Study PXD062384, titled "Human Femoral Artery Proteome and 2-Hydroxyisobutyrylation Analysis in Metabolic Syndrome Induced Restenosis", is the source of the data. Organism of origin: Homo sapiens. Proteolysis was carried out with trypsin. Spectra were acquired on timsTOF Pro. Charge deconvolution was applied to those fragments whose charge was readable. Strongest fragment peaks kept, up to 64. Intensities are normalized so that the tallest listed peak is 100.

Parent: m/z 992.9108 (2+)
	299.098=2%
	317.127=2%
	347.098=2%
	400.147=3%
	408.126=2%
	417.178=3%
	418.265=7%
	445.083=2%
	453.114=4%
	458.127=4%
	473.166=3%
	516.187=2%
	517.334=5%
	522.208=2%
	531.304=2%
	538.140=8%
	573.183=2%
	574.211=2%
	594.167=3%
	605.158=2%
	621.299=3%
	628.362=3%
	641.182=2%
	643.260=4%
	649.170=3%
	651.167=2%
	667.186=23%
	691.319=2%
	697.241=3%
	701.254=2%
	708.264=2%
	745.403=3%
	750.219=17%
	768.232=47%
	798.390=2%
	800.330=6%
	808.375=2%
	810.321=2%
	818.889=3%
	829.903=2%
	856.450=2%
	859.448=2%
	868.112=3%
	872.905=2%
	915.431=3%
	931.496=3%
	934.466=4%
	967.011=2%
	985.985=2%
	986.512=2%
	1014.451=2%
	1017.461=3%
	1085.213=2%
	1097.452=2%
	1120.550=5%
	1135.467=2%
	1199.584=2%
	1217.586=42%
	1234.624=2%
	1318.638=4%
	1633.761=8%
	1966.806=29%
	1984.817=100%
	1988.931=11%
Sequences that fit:
  C[Cysteinyl]EWETPEGC[Carbamidomethyl]EQVLTGK (high)
Modified residues: cysteinylation on C1 and carbamidomethylation on C9
Elemental formula: C81H125N21O31S3
Calculated monoisotopic mass: 1983.8012 Da
Intensity explained: 65%
Backbone bonds with an ion: 7 of 15
Protein: C4b-binding protein alpha chain (C4BPA, P04003)
Residues: 538-553
Observed mass: 1983.807 Da
Stretches of unproven order: C1-E2, P6-G8, C9-Q11, L13-K16
Peak identities: 418.265 y4 | 517.334 y5 | 934.466 y8 | 1217.586 y11 | 1318.638 y12 | 1633.761 y14 | 538.140 b3 | 667.186 b4 | 768.232 b5 | 628.362 y6-NH3 | 1199.584 y11-H2O | 808.375 y14-H2O++ | 872.905 y15-H2O++ | 649.170 b4-H2O | 750.219 b5-H2O | 1984.817 parent | 417.178 int(WET) | 701.254 int(PEGC[Carbamidomethyl]EQ)